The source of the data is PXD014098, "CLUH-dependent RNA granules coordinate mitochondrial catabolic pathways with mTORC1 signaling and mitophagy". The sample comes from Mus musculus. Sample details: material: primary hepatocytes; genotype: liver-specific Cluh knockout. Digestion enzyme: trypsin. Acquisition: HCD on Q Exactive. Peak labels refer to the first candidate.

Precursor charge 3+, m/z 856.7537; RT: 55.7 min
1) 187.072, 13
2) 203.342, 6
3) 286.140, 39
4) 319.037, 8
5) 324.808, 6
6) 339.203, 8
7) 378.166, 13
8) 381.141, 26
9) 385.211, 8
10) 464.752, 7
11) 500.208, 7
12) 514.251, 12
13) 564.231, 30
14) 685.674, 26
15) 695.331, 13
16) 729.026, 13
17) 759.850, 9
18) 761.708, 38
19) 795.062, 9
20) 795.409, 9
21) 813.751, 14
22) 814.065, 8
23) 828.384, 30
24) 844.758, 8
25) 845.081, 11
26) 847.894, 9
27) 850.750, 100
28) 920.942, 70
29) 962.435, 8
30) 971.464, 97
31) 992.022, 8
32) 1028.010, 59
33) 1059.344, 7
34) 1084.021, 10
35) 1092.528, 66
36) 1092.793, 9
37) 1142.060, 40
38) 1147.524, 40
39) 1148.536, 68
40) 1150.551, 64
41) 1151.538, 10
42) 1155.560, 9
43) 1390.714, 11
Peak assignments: 695.33 y11(2+); 759.85 y12(2+); 828.38 y13(2+); 920.94 y15(2+); 971.46 y16(2+); 1028.01 y17(2+); 1092.53 y18(2+); 1142.06 y19(2+); 761.71 y19(3+); 187.07 b2; 286.14 b3; 385.21 b4; 514.25 b5; 1084.02 y18-17(2+); 850.75 parent-18(3+)
Suggested sequence: EGVVEITGKHEERQDEHGYISR, 90%
Mods: none
Elemental formula: C108H170N34O39
Monoisotopic mass: 2567.2364 Da
Error: +1.1 ppm
Explained intensity: 57%
Bonds covered: 9 of 21
Protein match: Heat shock protein beta-1 (Hspb1, P14602)
Location: 119-140
Order taken from the database: E1-G2, G8-K9, E12-R22